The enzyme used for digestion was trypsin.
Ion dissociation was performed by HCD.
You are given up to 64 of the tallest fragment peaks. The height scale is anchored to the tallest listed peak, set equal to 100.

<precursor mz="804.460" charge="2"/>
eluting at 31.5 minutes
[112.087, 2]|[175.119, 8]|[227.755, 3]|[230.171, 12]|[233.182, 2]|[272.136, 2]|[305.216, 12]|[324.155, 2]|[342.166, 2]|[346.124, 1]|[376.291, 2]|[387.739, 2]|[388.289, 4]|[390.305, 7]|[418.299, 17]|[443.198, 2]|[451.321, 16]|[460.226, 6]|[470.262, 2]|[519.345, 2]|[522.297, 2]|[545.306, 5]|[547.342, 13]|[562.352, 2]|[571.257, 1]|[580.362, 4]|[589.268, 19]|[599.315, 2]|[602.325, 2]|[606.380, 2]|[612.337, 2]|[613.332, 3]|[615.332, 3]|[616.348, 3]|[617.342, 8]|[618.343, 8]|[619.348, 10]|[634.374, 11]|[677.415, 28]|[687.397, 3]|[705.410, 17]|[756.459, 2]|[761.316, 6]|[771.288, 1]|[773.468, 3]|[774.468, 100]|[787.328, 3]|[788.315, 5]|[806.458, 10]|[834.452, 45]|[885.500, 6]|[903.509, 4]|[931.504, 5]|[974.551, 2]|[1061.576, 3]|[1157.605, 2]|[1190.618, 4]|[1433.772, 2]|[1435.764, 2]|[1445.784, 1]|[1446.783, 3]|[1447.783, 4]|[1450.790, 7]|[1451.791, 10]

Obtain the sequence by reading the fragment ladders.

Neutral mass 1606.905 Da (precursor m/z 804.460, 2+).

Here is the y series, read from the C-terminus and starting from water plus a proton (19.018):
y1 451.321: +432.303 = K(+304.21)
y2 580.362: +129.041 = E
y3 677.415: +97.053 = P
y4 774.468: +97.053 = P
y5 903.509: +129.041 = E
y6 974.551: +71.042 = A
y7 1061.576: +87.025 = S
y8 1190.618: +129.042 = E
Remainder from the last y ion to MH+: 417.29 = L/I with the terminal +304.21

b ions, from the N-terminus, starting at a proton (1.007):
b1 418.299: +417.292 = L/I with the terminal +304.21
b2 547.342: +129.043 = E
b3 634.374: +87.032 = S
b4 705.410: +71.036 = A
b5 834.452: +129.042 = E
b6 931.504: +97.052 = P
b8 1157.605: +226.101 = a gap, perhaps E + P
The gap from the last b ion to the whole peptide (MH+, less water) is 432.30, which corresponds to K(+304.21)

The spectrum matches (+304.21)-LESAEPPEK(+304.21), whose calculated mass is 1606.906 Da. The steps do not tell L from I, so the letters chosen there are not shown by the ladders.

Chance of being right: 0.99
Labelled peaks: tag ion at 305.216, int. EPP at 324.155, y4^2 at 387.739, a1 at 390.305, b1 at 418.299, y1 at 451.321, a2 at 519.345, b2 at 547.342, y2-H2O at 562.352, y2 at 580.362, a3 at 606.380, b3 at 634.374, y3 at 677.415, b4-H2O at 687.397, b4 at 705.410, y4-H2O at 756.459, y4 at 774.468, a5 at 806.458, b5 at 834.452, y5-H2O at 885.500, y5 at 903.509, b6 at 931.504, y6 at 974.551, y7 at 1061.576, b8 at 1157.605, y8 at 1190.618